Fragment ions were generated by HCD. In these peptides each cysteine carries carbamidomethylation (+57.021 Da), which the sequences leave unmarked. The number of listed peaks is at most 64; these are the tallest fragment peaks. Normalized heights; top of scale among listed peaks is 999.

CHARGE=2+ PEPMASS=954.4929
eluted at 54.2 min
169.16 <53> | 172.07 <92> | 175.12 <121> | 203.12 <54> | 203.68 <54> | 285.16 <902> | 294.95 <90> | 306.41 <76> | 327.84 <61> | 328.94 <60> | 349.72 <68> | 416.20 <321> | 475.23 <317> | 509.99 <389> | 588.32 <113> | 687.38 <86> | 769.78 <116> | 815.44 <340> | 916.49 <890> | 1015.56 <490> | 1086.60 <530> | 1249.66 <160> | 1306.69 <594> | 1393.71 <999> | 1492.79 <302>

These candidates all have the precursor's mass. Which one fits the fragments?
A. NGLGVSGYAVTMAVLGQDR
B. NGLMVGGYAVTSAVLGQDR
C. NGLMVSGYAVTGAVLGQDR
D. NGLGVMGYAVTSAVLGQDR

Answer: C
Matched b and y fragment ions: 6 for A, 9 for B, 15 for C and 6 for D.

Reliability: 0.99
Interpreted peaks: 175.12 [y1+]; 475.23 [y4+]; 588.32 [y5+]; 687.38 [y6+]; 815.44 [y8+]; 916.49 [y9+]; 1015.56 [y10+]; 1086.60 [y11+]; 1249.66 [y12+]; 1306.69 [y13+]; 1393.71 [y14+]; 1492.79 [y15+]; 172.07 [b2+]; 285.16 [b3+]; 416.20 [b4+]